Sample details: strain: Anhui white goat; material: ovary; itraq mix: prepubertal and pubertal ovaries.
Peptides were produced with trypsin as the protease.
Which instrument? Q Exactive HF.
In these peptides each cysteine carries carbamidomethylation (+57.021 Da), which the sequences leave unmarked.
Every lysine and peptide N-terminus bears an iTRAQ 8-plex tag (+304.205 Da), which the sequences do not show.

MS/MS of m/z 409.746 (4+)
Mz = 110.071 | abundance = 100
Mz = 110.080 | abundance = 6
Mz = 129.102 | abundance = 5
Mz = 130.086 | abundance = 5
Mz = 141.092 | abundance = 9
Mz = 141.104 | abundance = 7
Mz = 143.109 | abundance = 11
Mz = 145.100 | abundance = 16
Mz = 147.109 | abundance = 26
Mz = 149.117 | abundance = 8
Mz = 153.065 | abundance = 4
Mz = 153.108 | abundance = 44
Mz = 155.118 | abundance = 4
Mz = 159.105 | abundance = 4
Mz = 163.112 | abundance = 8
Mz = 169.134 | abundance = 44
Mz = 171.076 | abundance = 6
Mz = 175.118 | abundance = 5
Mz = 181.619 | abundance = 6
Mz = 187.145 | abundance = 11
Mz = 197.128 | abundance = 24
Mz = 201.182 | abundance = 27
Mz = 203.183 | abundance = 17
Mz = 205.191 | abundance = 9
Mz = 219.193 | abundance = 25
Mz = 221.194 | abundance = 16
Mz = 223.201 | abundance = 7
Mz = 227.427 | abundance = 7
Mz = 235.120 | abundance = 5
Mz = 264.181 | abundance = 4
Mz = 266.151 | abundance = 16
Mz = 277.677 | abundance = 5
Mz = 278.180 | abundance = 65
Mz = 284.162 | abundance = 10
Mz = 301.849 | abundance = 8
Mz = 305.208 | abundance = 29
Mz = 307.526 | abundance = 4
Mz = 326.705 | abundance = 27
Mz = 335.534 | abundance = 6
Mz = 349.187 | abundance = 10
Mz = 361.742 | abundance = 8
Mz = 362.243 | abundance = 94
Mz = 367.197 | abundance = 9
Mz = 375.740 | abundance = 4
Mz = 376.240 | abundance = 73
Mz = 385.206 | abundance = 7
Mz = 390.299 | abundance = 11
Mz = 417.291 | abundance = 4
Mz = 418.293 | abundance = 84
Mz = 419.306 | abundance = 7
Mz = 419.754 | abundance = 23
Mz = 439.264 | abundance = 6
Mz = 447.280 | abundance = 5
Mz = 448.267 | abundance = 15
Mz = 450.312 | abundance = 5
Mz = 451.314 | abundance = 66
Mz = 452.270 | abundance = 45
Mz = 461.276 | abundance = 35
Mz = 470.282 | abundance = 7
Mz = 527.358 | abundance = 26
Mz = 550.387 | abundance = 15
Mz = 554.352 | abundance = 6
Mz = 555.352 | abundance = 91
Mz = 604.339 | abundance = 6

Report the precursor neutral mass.
(m/z − 1.00728) × 4 = 1634.955 Da.

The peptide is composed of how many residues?
Number of residues: 9.

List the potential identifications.
- IHPVSTM(+15.99)VK	99%

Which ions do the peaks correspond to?
  451.314 y(1)
  550.387 y(2)
  418.293 b(1)
  555.352 b(2)
  278.180 b(2)++
  326.705 b(3)++
  376.240 b(4)++
  419.754 b(5)++
  470.282 b(6)++
  461.276 b(6)-H2O++
  390.299 a(1)
  527.358 a(2)
  169.134 internal PV-CO
  197.128 internal PV
  385.206 internal PVST
  110.071 imm. H
  305.208 whole tag